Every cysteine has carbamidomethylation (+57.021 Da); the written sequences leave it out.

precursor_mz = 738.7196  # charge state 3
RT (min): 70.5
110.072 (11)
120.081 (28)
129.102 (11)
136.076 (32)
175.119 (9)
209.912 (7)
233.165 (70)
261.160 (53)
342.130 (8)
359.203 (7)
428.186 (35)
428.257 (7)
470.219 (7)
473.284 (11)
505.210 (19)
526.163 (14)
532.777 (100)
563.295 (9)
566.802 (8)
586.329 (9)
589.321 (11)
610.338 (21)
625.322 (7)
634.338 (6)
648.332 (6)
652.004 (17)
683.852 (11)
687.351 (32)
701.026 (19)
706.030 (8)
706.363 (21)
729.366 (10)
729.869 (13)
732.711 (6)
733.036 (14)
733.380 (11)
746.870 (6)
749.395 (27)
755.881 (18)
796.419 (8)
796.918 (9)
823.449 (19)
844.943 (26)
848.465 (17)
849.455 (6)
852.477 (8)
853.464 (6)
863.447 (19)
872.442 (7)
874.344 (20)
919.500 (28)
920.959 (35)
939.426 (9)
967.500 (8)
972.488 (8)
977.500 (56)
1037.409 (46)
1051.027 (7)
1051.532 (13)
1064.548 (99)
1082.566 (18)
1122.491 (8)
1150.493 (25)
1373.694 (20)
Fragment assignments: 175.119 y1 +R; 359.203 y3 +SP; 586.329 y5 +NL; 749.395 y6 +Y; 848.465 y7 +V; 919.500 y8 +A; 1082.566 y9 +Y; 1373.694 y12 +PGH; 687.351 y12^2+; 755.881 y13^2+ +H; 863.447 y15^2+ +SK; 920.959 y16^2+ +D; 977.500 y17^2+ +L; 652.004 y17^3+; 1051.027 y18^2+ +F; 701.026 y18^3+; 261.160 b2 +LF; 566.802 b10^2+; 648.332 b11^2+ +Y; 683.852 b12^2+ +A; 733.380 b13^2+ +V; 1064.548 y9-H2O; 532.777 y9-H2O^2+; 746.870 y13-H2O^2+; 823.449 b7-H2O; 233.165 a2; 732.711 prec-H2O^3+; 733.036 prec-NH3^3+; 110.072 imm(H); 120.081 imm(F); 136.076 imm(Y); 1051.532 y18^2+ isotope
First choice: LFLDSKHPGHYAVYNLSPR
Certainty: 0.99
Precursor mass error: -0.5 ppm | Share of listed intensity explained: 66% | Protein: Cyclin-G-associated kinase (GAK, O14976) | Residues: 440-458 | Species: Homo sapiens | Order not fixed by the main ion series: S5-K6, P8-H10, N15-L16, S17-P18

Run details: Sample species: Homo sapiens. Sample details: material: cultured breast cancer cells. The sample was digested using trypsin. Ion dissociation was performed by HCD.